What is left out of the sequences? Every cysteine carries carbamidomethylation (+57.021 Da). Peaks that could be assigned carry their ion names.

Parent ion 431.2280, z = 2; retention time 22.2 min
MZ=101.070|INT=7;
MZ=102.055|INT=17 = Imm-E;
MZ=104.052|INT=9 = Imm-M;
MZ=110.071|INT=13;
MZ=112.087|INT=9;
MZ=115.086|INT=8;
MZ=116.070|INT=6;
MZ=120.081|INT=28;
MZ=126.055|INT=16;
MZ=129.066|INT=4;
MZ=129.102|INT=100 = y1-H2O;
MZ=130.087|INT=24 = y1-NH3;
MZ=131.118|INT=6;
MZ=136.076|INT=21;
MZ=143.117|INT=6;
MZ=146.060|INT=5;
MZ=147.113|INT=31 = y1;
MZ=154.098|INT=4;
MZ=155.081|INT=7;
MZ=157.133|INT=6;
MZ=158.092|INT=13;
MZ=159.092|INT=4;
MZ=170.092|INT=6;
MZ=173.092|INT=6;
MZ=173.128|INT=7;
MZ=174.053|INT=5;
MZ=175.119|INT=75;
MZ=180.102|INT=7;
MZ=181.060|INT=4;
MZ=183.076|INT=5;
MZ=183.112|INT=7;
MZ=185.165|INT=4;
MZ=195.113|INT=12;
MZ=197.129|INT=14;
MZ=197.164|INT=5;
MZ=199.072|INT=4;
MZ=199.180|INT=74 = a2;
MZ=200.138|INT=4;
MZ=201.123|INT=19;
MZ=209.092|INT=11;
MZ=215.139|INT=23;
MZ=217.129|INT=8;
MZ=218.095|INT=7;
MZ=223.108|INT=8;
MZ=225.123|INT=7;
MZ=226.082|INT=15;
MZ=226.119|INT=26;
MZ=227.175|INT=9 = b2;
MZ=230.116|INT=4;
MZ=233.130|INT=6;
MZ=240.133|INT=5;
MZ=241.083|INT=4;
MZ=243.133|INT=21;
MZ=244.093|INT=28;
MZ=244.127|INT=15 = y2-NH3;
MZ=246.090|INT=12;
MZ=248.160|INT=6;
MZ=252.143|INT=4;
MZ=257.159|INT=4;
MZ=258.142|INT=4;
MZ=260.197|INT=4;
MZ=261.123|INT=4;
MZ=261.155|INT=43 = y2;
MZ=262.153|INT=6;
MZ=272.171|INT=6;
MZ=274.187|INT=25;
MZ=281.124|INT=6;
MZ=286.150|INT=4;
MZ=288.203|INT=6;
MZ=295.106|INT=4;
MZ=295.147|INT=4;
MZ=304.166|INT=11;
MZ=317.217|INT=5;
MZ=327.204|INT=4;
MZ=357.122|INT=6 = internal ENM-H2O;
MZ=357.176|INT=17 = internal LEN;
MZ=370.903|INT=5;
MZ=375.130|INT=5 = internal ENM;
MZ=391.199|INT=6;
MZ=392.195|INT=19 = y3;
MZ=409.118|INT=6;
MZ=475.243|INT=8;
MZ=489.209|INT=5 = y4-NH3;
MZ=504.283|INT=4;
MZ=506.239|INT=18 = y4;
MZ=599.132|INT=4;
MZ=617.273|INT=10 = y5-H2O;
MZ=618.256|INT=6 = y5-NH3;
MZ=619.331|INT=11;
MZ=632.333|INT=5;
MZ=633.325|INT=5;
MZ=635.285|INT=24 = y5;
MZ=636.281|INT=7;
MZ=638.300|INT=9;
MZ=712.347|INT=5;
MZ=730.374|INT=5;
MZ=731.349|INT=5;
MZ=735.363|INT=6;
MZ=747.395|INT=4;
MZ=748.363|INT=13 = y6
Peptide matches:
1. LLENMNK - 0.99
Modifications: none
Elemental formula: C36H64N10O12S
Calculated mass: 860.4426 Da
Precursor mass error: -1.3 ppm
Observed mass: 860.441 Da
Residues whose order the peaks leave open: none

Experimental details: Sample details: run type: standard. Precursors were fragmented using HCD. No biological sample was used; the peptides were synthesised.